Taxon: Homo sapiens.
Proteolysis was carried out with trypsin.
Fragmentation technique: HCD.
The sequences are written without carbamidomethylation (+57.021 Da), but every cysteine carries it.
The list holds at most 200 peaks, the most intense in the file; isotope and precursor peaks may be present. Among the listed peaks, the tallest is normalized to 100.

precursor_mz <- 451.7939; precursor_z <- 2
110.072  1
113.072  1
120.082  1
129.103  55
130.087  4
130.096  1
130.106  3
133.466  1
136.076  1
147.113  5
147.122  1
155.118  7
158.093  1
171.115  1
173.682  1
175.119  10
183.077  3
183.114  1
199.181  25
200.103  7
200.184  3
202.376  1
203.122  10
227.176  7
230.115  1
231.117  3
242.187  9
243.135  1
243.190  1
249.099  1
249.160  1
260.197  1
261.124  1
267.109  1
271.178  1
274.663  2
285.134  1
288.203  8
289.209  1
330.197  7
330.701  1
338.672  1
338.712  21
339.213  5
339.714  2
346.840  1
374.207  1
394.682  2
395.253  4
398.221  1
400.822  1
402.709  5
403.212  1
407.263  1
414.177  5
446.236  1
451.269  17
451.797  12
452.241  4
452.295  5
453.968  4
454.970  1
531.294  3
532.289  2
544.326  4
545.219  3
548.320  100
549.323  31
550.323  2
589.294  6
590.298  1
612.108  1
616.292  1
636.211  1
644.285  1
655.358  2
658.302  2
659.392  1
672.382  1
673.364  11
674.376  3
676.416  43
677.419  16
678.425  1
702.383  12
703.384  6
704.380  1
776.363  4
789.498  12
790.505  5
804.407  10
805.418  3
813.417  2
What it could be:
#1 ILKPYIR - favoured
#2 IIKPYLR - outside chance
The sequence fits with Ile and with Leu.
Fragment assignments under the best match: 136.08 (imm. Y), 158.09 (y1-NH3), 175.12 (y1), 199.18 (a2), 200.18 (a2 M+1), 227.18 (b2), 242.19 (int LK), 243.19 (int LK M+1), 261.12 (int PY), 271.18 (y2-NH3), 274.66 (y4(2+)), 288.20 (y2), 289.21 (y2 M+1), 330.20 (y5-NH3(2+)), 330.70 (y5-NH3(2+) M+1), 338.71 (y5(2+)), 339.21 (y5(2+) M+1), 339.71 (y5(2+) M+2), 374.21 (int PYI), 395.25 (y6(2+)), 451.80 (precursor(2+)), 452.30 (precursor(2+) M+1), 531.29 (y4-NH3), 548.32 (y4), 549.32 (y4 M+1), 550.32 (y4 M+2), 659.39 (y5-NH3), 676.42 (y5), 677.42 (y5 M+1), 678.43 (y5 M+2), 789.50 (y6), 790.51 (y6 M+1)